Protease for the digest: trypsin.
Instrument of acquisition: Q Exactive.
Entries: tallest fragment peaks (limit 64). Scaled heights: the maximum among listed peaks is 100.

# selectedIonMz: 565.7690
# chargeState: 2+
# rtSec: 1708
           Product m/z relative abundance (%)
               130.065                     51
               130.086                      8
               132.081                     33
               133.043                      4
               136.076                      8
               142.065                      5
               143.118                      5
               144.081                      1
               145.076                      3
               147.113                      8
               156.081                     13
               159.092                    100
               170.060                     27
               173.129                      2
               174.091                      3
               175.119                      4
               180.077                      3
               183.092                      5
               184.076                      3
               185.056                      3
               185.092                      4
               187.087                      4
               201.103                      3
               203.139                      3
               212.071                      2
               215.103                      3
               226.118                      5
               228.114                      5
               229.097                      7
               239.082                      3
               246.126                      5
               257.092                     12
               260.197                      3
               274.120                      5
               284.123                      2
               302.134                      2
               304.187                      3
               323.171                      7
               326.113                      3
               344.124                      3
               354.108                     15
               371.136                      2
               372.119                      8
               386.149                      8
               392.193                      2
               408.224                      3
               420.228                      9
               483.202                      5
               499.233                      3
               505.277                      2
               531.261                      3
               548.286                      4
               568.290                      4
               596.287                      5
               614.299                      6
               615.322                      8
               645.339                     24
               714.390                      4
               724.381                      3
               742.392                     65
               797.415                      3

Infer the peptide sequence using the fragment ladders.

The precursor ion at m/z 565.7690 carries charge 2+, so its neutral mass is 1129.523 Da.

Here is the y series, read from the C-terminus and starting from water plus a proton (19.018):
y1 147.113: +128.095 = K
y2 260.197: +113.084 = L/I
y3 420.228: +160.031 = C(+57.02)
y4 548.286: +128.058 = Q
y5 645.339: +97.053 = P
y6 742.392: +97.053 = P
Last y ion to whole peptide (MH+): 388.14 = a gap (residues unknown)

Together the steps give (388.14 Da)PPQC(cam)LK, with each open stretch written as its mass. I and L are not distinguished.

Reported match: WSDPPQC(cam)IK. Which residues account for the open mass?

- WSD: calculated 388.138, observed 388.14
The whole peptide comes to 1129.523 Da, against 1129.523 measured.

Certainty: 99%
Labelled peaks:
- y1-NH3, 130.086
- imm C(cam), 133.043
- y1, 147.113
- imm W, 159.092
- int. PQ, 226.118
- a2, 246.126
- y2, 260.197
- b2, 274.120
- y5++, 323.171
- b3-H2O, 371.136
- int. PQC(cam), 386.149
- y3, 420.228
- int. PPQC(cam), 483.202
- int. PQC(cam)I, 499.233
- y4-NH3, 531.261
- y4, 548.286
- int. PPQC(cam)I, 596.287
- y5, 645.339
- y6, 742.392